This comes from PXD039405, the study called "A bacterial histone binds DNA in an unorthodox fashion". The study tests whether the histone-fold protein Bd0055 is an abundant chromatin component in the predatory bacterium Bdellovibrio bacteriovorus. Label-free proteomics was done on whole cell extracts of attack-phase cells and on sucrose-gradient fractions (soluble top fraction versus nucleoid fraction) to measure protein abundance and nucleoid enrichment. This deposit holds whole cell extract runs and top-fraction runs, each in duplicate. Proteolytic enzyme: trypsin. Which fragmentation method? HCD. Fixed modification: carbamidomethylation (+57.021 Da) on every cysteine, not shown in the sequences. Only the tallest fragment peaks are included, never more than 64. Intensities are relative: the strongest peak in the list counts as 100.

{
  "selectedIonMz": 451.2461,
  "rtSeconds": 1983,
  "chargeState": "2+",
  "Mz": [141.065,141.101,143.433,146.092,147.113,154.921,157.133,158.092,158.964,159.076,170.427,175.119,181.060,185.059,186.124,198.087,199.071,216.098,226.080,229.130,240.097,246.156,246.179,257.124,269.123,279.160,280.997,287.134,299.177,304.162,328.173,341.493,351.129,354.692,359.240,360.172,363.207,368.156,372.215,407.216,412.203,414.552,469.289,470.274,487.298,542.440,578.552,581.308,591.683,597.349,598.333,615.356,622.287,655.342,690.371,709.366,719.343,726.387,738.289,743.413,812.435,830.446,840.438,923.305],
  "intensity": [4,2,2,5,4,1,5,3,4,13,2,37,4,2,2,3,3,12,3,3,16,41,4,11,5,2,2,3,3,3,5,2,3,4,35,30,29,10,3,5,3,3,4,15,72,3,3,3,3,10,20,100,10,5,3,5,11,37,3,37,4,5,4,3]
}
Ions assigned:
| m/z | ion |
|---|---|
| 141.065 | b2-H2O |
| 158.092 | y1-NH3 |
| 159.076 | b2 |
| 175.119 | y1 |
| 198.087 | internal SQ-H2O |
| 216.098 | internal SQ |
| 229.130 | y2-NH3 |
| 246.156 | y2 |
| 257.124 | internal QQ |
| 269.123 | b3-H2O |
| 287.134 | b3 |
| 359.240 | y3 |
| 407.216 | y7-NH3++ |
| 469.289 | y4-H2O |
| 470.274 | y4-NH3 |
| 487.298 | y4 |
| 598.333 | y5-NH3 |
| 615.356 | y5 |
| 709.366 | b7-H2O |
| 726.387 | y6-NH3 |
| 743.413 | y6 |
| 812.435 | y7-H2O |
| 830.446 | y7 |
Sequence: ASQQQLAR
Conf.: almost certain
Mods: none; Theoretical neutral mass: 900.4777 Da; Mass error: -0.1 ppm; Cleavages seen: 7 of 7; Protein match: ATP synthase subunit alpha (atpA, Q6MGM5); Position in protein: 407-414; Species: Bdellovibrio bacteriovorus